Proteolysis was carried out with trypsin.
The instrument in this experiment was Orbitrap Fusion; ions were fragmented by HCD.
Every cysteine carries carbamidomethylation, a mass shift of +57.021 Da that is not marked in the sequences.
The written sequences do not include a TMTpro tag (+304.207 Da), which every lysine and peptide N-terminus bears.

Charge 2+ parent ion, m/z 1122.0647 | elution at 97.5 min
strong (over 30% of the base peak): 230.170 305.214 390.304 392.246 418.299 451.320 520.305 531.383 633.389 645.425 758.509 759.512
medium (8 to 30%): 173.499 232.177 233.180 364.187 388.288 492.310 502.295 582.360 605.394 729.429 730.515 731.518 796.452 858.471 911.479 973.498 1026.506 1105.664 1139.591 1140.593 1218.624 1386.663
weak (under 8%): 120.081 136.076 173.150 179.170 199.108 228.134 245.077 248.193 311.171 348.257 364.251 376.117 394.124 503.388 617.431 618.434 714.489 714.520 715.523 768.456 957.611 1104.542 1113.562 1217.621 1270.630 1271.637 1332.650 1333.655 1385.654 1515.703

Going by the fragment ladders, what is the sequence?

The neutral mass is 2242.115 Da for the 2+ precursor at m/z 1122.0647.

With water plus a proton (19.018) as the starting point, the y ladder from the C-terminus reads:
y1 451.320: +432.302 = K(+304.21)
y2 582.360: +131.040 = M
y3 729.429: +147.069 = F
y4 858.471: +129.042 = E
y5 973.498: +115.027 = D
y6 1104.542: +131.044 = M
y7 1217.621: +113.079 = L/I
y8 1332.650: +115.029 = D
What is left from the last y ion to MH+: 910.47 = an unassigned stretch

b series read N-terminus first; origin at a proton (1.007):
b1 392.246: +391.239 = S with the terminal +304.21
b2 520.305: +128.059 = Q
b3 633.389: +113.084 = L/I
b4 796.452: +163.063 = Y
b5 911.479: +115.027 = D
b6 1026.506: +115.027 = D
b7 1139.591: +113.085 = L/I
b8 1270.630: +131.039 = M
b9 1385.654: +115.024 = D

With a calculated mass of 2242.115 Da, SQLYDDLMDEFMK is the matched peptide. Telling L from I takes more than these masses.

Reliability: confident
Peaks accounted for: F immonium = 120.081 | Y immonium = 136.076 | intact tag = 305.214 | a1 = 364.251 | int MDE = 376.117 | b1 = 392.246 | int YDD = 394.124 | y1 = 451.320 | a2 = 492.310 | b2-H2O = 502.295 | b2 = 520.305 | y2 = 582.360 | a3 = 605.394 | b3 = 633.389 | y3 = 729.429 | a4 = 768.456 | b4 = 796.452 | y4 = 858.471 | b5 = 911.479 | y5 = 973.498 | b6 = 1026.506 | y6 = 1104.542 | b7 = 1139.591 | b7 isotope = 1140.593 | y7 = 1217.621 | b8 = 1270.630 | b8 isotope = 1271.637 | y8 = 1332.650 | y8 isotope = 1333.655 | b9 = 1385.654